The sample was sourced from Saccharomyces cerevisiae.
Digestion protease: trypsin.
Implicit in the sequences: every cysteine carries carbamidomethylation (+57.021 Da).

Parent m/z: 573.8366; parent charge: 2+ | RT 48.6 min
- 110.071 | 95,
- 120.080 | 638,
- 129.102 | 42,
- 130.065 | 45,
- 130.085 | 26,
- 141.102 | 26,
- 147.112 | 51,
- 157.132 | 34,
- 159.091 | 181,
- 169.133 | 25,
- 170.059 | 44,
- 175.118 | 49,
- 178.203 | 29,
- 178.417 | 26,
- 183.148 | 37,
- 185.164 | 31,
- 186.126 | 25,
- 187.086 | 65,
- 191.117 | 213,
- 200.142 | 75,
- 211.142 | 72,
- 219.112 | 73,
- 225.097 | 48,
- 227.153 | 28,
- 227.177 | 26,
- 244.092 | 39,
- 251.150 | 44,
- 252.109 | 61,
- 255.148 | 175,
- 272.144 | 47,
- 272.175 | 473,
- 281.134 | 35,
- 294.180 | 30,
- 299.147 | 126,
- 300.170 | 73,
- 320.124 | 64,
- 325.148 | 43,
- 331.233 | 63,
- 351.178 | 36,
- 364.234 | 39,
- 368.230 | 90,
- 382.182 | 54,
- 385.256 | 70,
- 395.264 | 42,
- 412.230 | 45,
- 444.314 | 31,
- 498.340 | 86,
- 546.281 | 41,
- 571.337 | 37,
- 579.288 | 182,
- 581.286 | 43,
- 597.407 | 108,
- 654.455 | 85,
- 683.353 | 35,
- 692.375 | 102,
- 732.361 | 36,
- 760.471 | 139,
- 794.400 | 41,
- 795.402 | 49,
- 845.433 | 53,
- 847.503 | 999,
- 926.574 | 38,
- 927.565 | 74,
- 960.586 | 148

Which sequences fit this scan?
WISYVLPIR 98%

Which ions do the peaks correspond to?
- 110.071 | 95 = ?,
- 120.080 | 638 = ?,
- 129.102 | 42 = ?,
- 130.065 | 45 = ?,
- 130.085 | 26 = ?,
- 141.102 | 26 = ?,
- 147.112 | 51 = ?,
- 157.132 | 34 = ?,
- 159.091 | 181 = immonium W,
- 169.133 | 25 = ?,
- 170.059 | 44 = ?,
- 175.118 | 49 = y1,
- 178.203 | 29 = ?,
- 178.417 | 26 = ?,
- 183.148 | 37 = internal LP-CO,
- 185.164 | 31 = ?,
- 186.126 | 25 = ?,
- 187.086 | 65 = ?,
- 191.117 | 213 = ?,
- 200.142 | 75 = ?,
- 211.142 | 72 = internal LP,
- 219.112 | 73 = ?,
- 225.097 | 48 = ?,
- 227.153 | 28 = ?,
- 227.177 | 26 = ?,
- 244.092 | 39 = ?,
- 251.150 | 44 = ?,
- 252.109 | 61 = ?,
- 255.148 | 175 = ?,
- 272.144 | 47 = ?,
- 272.175 | 473 = a2,
- 281.134 | 35 = ?,
- 294.180 | 30 = ?,
- 299.147 | 126 = ?,
- 300.170 | 73 = b2,
- 320.124 | 64 = ?,
- 325.148 | 43 = ?,
- 331.233 | 63 = ?,
- 351.178 | 36 = ?,
- 364.234 | 39 = ?,
- 368.230 | 90 = y3-NH3,
- 382.182 | 54 = ?,
- 385.256 | 70 = y3,
- 395.264 | 42 = ?,
- 412.230 | 45 = ?,
- 444.314 | 31 = ?,
- 498.340 | 86 = y4,
- 546.281 | 41 = ?,
- 571.337 | 37 = ?,
- 579.288 | 182 = ?,
- 581.286 | 43 = ?,
- 597.407 | 108 = y5,
- 654.455 | 85 = ?,
- 683.353 | 35 = ?,
- 692.375 | 102 = ?,
- 732.361 | 36 = ?,
- 760.471 | 139 = y6,
- 794.400 | 41 = ?,
- 795.402 | 49 = ?,
- 845.433 | 53 = ?,
- 847.503 | 999 = y7,
- 926.574 | 38 = ?,
- 927.565 | 74 = ?,
- 960.586 | 148 = y8

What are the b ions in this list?
b2.

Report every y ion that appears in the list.
y1, y3, y4, y5, y6, y7 and y8.

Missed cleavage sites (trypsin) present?
There are none.

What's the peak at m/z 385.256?
At m/z 385.256 the ion is y3, which denotes the last 3 residues (PIR), charge 1+.